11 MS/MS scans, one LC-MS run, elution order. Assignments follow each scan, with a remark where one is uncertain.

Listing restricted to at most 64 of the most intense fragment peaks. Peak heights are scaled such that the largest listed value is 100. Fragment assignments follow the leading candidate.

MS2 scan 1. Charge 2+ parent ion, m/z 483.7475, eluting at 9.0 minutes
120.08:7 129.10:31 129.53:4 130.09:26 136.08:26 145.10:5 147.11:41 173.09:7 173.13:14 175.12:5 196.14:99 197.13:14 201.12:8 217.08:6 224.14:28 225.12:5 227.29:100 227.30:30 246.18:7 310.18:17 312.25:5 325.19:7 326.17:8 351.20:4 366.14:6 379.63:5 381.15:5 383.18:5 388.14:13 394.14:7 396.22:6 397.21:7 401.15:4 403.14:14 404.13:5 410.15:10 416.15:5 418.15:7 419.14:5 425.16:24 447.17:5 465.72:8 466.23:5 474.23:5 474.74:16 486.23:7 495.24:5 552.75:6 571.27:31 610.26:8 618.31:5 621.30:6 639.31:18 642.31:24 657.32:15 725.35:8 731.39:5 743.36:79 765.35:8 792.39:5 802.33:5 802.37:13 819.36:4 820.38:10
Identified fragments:
147.11,y1 +K
310.18,y2 +Y
397.21,y3 +S
571.27,y5 +SS
642.31,y6 +A
725.35,y7 +T[Dehydrated]
325.19,b3 +QIT[Dehydrated]
396.22,b4 +A
657.32,b7 +SSS
820.38,b8 +Y
129.10,y1-18
130.09,y1-17
224.14,b2-18
225.12,b2-17
466.23,b5-17
639.31,b7-18
802.37,b8-18
792.39,a8
474.74,prec-18^2
136.08,imm(Y)
Potential peptides:
1. QIT[Dehydrated]ASSSYK	0.55

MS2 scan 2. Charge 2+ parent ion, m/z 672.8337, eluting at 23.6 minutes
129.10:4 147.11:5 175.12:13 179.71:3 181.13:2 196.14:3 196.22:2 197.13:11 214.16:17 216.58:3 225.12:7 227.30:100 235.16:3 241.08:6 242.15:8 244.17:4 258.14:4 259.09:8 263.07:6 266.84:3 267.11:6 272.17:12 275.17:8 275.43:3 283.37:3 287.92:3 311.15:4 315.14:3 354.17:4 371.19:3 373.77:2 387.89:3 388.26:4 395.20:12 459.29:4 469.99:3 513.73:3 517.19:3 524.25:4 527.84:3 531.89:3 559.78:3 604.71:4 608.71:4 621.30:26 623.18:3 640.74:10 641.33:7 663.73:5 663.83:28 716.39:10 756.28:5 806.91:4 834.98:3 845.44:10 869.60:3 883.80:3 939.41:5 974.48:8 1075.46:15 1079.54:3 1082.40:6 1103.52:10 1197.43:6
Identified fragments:
147.11,y1 +K
275.17,y2 +Q
388.26,y3 +L
459.29,y4 +A
716.39,y6 +QQ[Deamidated]
845.44,y7 +E
974.48,y8 +E
1103.52,y9 +E
242.15,b2 +QL
371.19,b3 +E
129.10,y1-18
258.14,y2-17
225.12,b2-17
354.17,b3-17
939.41,b8-18
214.16,a2
663.83,prec-18^2
Potential peptides:
1. QLEEEQQ[Deamidated]ALQK	0.50
2. QLEEEQ[Deamidated]QALQK	0.50
Positional isomers that this scan does not fully resolve.

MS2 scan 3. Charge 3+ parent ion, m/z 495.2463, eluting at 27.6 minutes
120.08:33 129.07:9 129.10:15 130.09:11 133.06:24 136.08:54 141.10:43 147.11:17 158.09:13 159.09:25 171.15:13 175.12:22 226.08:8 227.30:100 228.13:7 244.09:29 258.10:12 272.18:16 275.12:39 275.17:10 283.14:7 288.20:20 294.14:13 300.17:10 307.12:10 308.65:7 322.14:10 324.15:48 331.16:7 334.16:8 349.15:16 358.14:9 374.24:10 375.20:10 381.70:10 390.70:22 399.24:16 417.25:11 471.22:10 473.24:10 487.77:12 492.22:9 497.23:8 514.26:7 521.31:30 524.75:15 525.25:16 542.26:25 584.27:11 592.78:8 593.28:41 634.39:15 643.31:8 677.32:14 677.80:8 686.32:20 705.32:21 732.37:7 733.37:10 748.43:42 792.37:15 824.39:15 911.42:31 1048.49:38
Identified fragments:
175.12,y1 +R
288.20,y2 +L
417.25,y3 +E
592.78,y9^2
300.17,b2 +IW
643.31,b5 +HHS[Dehydrated]
158.09,y1-17
399.24,y3-18
514.26,y4-17
677.32,y5-17
824.39,y6-17
584.27,y9-17^2
272.18,a2
120.08,imm(F)
136.08,imm(Y)
159.09,imm(W)
Potential peptides:
1. IWHHS[Dehydrated]FYNELR	0.45

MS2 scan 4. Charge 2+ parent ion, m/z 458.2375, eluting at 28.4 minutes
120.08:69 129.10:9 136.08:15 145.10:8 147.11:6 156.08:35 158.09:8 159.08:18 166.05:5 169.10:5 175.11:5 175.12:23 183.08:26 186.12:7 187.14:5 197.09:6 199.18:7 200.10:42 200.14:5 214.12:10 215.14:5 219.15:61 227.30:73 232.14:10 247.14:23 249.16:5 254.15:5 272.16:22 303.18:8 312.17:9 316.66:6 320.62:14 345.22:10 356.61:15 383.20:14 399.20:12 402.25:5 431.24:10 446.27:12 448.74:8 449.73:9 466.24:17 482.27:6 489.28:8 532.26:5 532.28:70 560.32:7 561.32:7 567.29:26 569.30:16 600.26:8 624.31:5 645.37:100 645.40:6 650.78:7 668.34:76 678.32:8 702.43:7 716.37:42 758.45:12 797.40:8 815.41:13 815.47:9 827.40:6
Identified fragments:
156.08,y1 +H
312.17,y3 +GV
383.20,y4 +A
482.27,y5 +V
569.30,y6 +S
716.37,y7 +F
200.10,b2 +AQ
827.40,y8-17
183.08,b2-17
120.08,imm(F)
Potential peptides:
1. AQFSVAGVH	0.99
Bond coverage: 6 of 8

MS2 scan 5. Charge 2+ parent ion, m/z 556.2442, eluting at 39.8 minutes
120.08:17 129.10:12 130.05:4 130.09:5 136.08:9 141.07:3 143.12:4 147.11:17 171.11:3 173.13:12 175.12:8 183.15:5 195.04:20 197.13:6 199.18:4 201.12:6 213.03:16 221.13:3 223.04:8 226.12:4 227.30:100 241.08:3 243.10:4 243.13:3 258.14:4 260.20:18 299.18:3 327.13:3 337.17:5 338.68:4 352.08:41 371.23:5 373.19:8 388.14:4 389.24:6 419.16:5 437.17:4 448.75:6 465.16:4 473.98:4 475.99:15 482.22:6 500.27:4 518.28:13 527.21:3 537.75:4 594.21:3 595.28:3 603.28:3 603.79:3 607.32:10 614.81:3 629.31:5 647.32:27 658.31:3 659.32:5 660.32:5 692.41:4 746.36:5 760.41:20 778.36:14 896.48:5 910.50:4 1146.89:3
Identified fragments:
147.11,y1 +K
260.20,y2 +L
389.24,y3 +E
518.28,y4 +E
647.32,y5 +E
760.41,y6 +L
223.04,b2 +C[Trioxidation]A
352.08,b3 +E
465.16,b4 +L
594.21,b5 +E
129.10,y1-18
130.09,y1-17
371.23,y3-18
500.27,y4-18
629.31,y5-18
195.04,a2
437.17,a4
388.14,int. EEE
Potential peptides:
1. C[Trioxidation]AELEEELK	0.85
Bond coverage: 7 of 8

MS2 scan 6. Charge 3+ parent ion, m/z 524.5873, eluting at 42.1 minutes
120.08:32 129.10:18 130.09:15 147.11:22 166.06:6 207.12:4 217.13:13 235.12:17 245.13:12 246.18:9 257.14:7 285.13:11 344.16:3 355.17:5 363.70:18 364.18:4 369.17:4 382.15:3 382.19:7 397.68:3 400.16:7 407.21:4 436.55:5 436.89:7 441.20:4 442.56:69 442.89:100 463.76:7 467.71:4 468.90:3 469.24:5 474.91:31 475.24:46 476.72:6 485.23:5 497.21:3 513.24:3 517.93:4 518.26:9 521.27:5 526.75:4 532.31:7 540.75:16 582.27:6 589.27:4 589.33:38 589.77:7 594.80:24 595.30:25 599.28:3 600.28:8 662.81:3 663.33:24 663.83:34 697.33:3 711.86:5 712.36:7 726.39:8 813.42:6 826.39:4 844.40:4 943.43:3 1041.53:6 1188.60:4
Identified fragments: no assignments
Potential peptides: not identified

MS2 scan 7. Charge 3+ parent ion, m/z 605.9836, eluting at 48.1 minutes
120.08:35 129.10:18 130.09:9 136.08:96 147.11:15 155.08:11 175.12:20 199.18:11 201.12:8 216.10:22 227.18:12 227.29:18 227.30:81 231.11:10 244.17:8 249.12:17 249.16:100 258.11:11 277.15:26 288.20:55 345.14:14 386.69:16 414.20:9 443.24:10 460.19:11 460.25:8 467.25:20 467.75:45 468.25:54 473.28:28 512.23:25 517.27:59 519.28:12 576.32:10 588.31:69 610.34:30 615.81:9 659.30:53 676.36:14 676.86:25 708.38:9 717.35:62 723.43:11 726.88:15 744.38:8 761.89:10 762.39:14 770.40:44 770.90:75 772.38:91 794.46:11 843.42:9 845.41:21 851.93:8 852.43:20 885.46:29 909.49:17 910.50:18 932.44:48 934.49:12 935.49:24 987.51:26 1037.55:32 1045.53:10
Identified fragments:
175.12,y1 +R
288.20,y2 +L
473.28,y4 +GQ
610.34,y5 +H
723.43,y6 +L
794.46,y7 +A
909.49,y8 +D
1037.55,y9 +Q
519.28,y9^2
676.36,y12^2 +SNI
726.88,y13^2 +T
770.40,y14^2 +S
851.93,y15^2 +Y
277.15,b2 +LY
761.89,y14-17^2
843.42,y15-17^2
249.16,a2
136.08,imm(Y)
762.39,y14-17^2+i
770.90,y14^2+i
910.50,y8+i
Potential peptides:
1. LYSTSNIQDALHGQLR	0.99
Bond coverage: 12 of 15

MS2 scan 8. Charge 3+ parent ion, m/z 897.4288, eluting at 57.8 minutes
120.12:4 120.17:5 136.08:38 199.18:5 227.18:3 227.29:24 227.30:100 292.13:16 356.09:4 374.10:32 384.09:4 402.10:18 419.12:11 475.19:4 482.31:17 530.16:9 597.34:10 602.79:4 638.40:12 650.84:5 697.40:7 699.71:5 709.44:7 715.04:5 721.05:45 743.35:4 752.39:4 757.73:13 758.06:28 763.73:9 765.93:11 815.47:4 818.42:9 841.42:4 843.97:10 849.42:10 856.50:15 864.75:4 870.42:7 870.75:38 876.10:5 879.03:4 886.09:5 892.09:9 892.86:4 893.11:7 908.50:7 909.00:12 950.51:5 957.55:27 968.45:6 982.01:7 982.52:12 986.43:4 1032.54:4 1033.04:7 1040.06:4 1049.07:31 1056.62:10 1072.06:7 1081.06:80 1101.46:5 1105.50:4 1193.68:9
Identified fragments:
482.31,y4
638.40,y6 +GV
709.44,y7 +A
856.50,y8 +F
957.55,y9 +T
1056.62,y10 +V
1193.68,y11 +H
597.34,y11^2
697.40,y13^2 +TV
765.93,y14^2 +H
815.47,y15^2 +V
843.97,y16^2 +G
908.50,y17^2 +E
982.01,y18^2 +M[Oxidation]
1032.54,y19^2 +T
1081.06,y20^2 +P
763.73,y21^3 +Q
402.10,b3 +C[Trioxidation]SY
530.16,b4 +Q
1049.07,y20-64^2
1072.06,y20-18^2
384.09,b3-18
374.10,a3
876.10,prec-64^3
292.13,int. YQ
475.19,int. PTM[Oxidation]E
136.08,imm(Y)
909.00,y17^2+i
982.52,y18^2+i
1033.04,y19^2+i
Potential peptides:
1. C[Trioxidation]SYQPTM[Oxidation]EGVHTVHVTFAGVPIPR	0.85
Bond coverage: 16 of 23

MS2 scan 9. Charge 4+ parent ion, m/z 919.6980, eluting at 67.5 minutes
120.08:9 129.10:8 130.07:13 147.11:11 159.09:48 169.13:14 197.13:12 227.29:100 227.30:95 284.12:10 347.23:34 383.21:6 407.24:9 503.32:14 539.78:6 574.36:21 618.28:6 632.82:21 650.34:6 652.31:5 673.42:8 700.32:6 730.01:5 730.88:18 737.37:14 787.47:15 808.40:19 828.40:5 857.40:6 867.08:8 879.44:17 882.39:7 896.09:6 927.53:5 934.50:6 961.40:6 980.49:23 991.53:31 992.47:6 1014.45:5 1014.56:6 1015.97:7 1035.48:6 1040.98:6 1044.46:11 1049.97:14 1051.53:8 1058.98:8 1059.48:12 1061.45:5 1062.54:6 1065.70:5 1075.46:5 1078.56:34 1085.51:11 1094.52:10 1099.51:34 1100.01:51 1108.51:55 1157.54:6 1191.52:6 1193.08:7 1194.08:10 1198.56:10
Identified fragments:
147.11,y1 +K
347.23,y3 +SL
503.32,y5 +GV
574.36,y6 +A
673.42,y7 +V
787.47,y8 +N
934.50,y9 +M[Oxidation]
991.53,y10 +G
1078.56,y11 +S
539.78,y11^2
632.82,y12^2 +W
730.88,y14^2 +PV
407.24,b4
992.47,b9
618.28,b11^2 +GW
1058.98,b20^2
1108.51,b21^2 +V
129.10,y1-18
927.53,y10-64
1014.56,y11-64
1049.97,b20-18^2
1099.51,b21-18^2
169.13,int. VP-28
197.13,int. VP
383.21,int. PVW
159.09,imm(W)
1059.48,b20^2+i
1100.01,b21-18^2+i
Potential peptides:
1. LGVHPLSC[Trioxidation]HGWVLGEHGDSSVPVWSGM[Oxidation]NVAGVSLK	0.35

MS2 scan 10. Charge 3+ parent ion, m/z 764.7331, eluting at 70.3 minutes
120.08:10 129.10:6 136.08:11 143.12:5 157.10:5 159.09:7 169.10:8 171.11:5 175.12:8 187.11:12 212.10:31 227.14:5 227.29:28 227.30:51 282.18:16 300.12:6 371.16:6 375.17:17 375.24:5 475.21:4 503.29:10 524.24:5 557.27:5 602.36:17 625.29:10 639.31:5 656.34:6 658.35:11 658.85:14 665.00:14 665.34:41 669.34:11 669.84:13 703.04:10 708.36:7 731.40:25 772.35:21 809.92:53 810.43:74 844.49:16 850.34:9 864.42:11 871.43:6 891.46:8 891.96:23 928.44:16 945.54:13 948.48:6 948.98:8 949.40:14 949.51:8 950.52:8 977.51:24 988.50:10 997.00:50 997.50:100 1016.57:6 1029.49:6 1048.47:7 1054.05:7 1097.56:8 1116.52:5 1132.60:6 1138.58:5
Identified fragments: no assignments
Potential peptides: unknown

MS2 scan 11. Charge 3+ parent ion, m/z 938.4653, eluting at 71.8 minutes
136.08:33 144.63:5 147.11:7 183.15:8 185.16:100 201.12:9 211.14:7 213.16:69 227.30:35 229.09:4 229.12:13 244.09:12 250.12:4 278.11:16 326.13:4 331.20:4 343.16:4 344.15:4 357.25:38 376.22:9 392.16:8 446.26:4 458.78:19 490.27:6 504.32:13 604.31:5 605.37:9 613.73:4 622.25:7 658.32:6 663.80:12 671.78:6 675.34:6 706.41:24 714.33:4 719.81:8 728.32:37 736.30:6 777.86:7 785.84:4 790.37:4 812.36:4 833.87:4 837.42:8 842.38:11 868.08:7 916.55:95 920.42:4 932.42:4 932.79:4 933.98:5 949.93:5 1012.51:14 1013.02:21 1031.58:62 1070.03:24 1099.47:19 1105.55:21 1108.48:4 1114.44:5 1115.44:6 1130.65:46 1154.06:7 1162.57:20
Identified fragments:
147.11,y1 +K
357.25,y3 +PL
504.32,y4 +F
605.37,y5 +T
706.41,y6 +T
916.55,y8 +PI
458.78,y8^2
1031.58,y9 +D
1130.65,y10 +V
1012.51,y18^2
1070.03,y19^2 +D
1105.55,y20^2 +A
1162.57,y21^2 +N
213.16,b2 +IV
376.22,b3 +Y
490.27,b4 +N
604.31,b5 +N
675.34,b6 +A
790.37,b7 +D
1154.06,y21-17^2
658.32,b6-17
185.16,a2
932.79,prec-17^3
183.15,int. PI-28
201.12,int. VE-28
211.14,int. PI
229.09,int. NN
229.12,int. VE
244.09,int. ADG
250.12,int. YN-28
278.11,int. YN
326.13,int. EVD-18
344.15,int. EVD
392.16,int. YNN
136.08,imm(Y)
1013.02,y18^2+i
Potential peptides:
1. IVYNNADGTEINEVEVDPITTFPLK with a sodium ion in place of a proton (+21.982 Da) (unlocalised)	0.90

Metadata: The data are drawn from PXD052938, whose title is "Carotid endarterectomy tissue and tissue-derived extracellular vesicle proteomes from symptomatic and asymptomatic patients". The sample under study is from Homo sapiens. Carotid endarterectomy specimens from symptomatic and asymptomatic patients were dissected into the maximally diseased plaque zone and adjacent marginal zones. Extracellular vesicles were isolated from each region and profiled by label-free proteomics alongside a subset of intact tissues. The aim is to see how the plaque vesicle proteome differs by symptom status and tissue region. Proteins were subjected to digestion with trypsin. Note that the data were acquired on Orbitrap Exploris 480 with HCD fragmentation.